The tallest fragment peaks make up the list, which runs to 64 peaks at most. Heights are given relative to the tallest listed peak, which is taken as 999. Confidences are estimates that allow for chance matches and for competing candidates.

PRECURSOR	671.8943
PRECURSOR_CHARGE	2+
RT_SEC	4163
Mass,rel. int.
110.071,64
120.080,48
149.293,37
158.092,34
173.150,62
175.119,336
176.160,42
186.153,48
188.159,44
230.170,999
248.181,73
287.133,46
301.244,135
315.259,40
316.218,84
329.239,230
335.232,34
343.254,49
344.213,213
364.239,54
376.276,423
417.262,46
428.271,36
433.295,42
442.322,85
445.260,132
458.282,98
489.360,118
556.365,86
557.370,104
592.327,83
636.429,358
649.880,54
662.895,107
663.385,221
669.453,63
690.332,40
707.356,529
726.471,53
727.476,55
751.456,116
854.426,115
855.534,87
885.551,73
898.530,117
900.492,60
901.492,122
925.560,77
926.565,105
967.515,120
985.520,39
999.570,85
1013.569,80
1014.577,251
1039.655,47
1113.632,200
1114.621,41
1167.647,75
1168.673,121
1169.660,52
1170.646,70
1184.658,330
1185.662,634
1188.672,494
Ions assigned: {"120.080": "F immonium", "230.170": "cleaved tag", "316.218": "a1", "344.213": "b1", "376.276": "y1", "417.262": "a2", "445.260": "b2", "489.360": "y2", "592.327": "b3", "636.429": "y3", "663.385": "precursor-17^2", "690.332": "b4-17", "707.356": "b4", "751.456": "y4", "854.426": "b5", "898.530": "y5", "967.515": "b6", "999.570": "y6"}
Proposed sequence: (+229.16)-NTFDFIK(+229.16)
P(correct): 99%
Runners-up: -
Modifications: a TMT 6/10/11-plex tag on the N-terminus and a TMT 6/10/11-plex tag on K7
Elemental formula: C58[13C]8H101N11[15N]2O16
Monoisotopic mass: 1341.7698 Da
Precursor mass error: +3.1 ppm
Matched intensity: 43%
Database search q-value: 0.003
Neutral mass: 1341.774 Da
Residues whose order the peaks leave open: none

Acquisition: Species in the dataset: Homo sapiens and Mus musculus. Sample conditions: method: TMT isobaric labelling, high pH reversed-phase fractionation, nanoLC-MS/MS DDA; fraction: fraction 3. Enzyme used for proteolysis: trypsin. Peptides were fragmented with HCD.